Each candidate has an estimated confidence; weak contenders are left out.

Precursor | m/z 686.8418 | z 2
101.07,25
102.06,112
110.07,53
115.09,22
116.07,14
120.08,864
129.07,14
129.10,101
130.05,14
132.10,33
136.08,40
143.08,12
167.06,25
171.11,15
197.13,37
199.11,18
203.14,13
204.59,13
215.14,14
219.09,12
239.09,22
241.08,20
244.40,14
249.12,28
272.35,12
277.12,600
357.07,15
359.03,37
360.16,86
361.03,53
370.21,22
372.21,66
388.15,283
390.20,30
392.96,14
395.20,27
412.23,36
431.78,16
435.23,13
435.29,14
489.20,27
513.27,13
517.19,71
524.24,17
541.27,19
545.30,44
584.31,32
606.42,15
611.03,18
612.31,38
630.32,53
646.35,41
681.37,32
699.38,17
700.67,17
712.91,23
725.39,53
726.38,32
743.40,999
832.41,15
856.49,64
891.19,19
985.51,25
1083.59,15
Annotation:
ion	m/z
y1 +L	132.10
y2 +A	203.14
y5 +GRE	545.30
y6 +T	646.35
y7 +P	743.40
y7++	372.21
y8 +I	856.49
b2 +[-17.0265]-QE	241.08
b3 +F	388.15
b4 +E	517.19
y7-H2O	725.39
y7-NH3	726.38
a3	360.16
a4	489.20
internal-PT-CO	171.11
internal-PT	199.11
internal-EF-CO	249.12
internal-EF	277.12
internal-FEI	390.20
internal-PTGR	412.23
internal-PTGRE	541.27
internal-PTGREA	612.31
Q immonium	101.07
E immonium	102.06
F immonium	120.08
Candidate: [-17.0265]-QEFEIPTGREAL
Match confidence: very high, 99%
Formula: C61H93N15O21
Calculated mass: 1371.6670 Da
Mass error: +1.5 ppm
Intensity explained: 79%
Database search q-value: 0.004
Neutral mass: 1371.669 Da

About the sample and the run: Source species: Homo sapiens. Recorded for this sample: material: kidney tumour tissue; clinical group: renal cell carcinoma; extract: HLA class I immunopeptides (W6/32 immunoprecipitation); fraction: 4. Undigested sample; no protease applied. These spectra were measured on Q Exactive HF.